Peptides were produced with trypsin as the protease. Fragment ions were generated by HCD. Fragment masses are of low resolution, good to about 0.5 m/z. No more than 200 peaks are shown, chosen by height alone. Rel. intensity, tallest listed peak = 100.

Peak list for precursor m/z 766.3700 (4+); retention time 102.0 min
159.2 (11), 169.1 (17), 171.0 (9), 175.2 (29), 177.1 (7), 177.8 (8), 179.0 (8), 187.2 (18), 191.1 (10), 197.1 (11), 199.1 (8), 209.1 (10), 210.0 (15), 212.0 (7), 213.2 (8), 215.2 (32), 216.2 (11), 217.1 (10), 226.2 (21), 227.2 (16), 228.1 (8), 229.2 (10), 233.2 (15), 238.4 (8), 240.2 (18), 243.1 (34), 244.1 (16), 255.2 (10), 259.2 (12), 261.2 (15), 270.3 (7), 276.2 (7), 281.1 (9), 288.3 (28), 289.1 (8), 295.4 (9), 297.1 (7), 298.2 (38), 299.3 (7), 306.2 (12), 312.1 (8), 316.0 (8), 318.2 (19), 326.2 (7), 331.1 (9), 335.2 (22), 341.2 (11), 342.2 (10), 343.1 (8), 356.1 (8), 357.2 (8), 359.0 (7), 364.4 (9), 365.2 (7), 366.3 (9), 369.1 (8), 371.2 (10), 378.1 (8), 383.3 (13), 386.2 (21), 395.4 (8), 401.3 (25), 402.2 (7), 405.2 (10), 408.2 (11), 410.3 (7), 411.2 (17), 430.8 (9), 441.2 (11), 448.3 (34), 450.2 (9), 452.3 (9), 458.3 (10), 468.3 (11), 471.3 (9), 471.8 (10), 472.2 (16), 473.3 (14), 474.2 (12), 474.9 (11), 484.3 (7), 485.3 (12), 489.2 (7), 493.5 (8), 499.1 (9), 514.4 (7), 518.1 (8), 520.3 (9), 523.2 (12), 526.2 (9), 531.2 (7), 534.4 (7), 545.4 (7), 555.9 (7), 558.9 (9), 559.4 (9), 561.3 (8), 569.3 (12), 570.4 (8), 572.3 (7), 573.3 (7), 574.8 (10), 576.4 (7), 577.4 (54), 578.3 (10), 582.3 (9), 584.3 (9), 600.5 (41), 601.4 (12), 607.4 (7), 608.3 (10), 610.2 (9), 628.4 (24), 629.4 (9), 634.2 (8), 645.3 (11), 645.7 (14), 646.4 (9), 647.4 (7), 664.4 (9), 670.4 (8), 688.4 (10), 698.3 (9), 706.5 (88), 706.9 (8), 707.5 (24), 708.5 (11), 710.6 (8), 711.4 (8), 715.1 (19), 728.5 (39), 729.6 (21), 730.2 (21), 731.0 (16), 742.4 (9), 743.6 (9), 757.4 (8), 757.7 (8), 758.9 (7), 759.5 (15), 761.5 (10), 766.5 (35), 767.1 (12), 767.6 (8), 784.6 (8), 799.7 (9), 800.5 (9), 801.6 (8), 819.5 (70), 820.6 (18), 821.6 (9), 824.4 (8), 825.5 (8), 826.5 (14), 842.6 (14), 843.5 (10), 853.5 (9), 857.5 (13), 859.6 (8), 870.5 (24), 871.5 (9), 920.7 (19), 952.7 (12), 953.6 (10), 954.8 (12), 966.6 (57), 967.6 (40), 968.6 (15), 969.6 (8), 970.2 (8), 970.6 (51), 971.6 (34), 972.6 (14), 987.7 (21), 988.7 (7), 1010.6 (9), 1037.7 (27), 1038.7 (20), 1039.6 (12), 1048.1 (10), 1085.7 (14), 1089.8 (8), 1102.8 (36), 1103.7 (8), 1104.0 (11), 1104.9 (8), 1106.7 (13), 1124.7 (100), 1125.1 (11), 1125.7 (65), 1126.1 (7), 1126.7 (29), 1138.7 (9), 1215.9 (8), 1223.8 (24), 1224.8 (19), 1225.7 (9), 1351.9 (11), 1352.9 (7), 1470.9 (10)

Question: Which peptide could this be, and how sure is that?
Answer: {"IEKPTGSEQPAGC(cam)LENQVSAFLEEIC(cam)R": "99%"}

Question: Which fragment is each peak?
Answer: y1 (175.2); y2 (335.2); y3 (448.3); y4 (577.4); y5 (706.5); y6 (819.5); y6^2+ (410.3); y7 (966.6); y8 (1037.7); y9 (1124.7); y10 (1223.8); b2 (243.1); b8 (842.6); b9 (970.6); b10^2+ (534.4); b11 (1138.7); b15^2+ (799.7); b17^2+ (920.7); b18^2+ (970.2); y2-NH3 (318.2); y4-H2O (559.4); y5-H2O (688.4); a2 (215.2); y4 13C (578.3); y6 13C (820.6); y7 13C (967.6); b9 13C (971.6); y8 13C (1038.7); y10 13C (1224.8)

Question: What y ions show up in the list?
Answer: y1, y2, y3, y4, y5, y6, y7, y8, y9 and y10.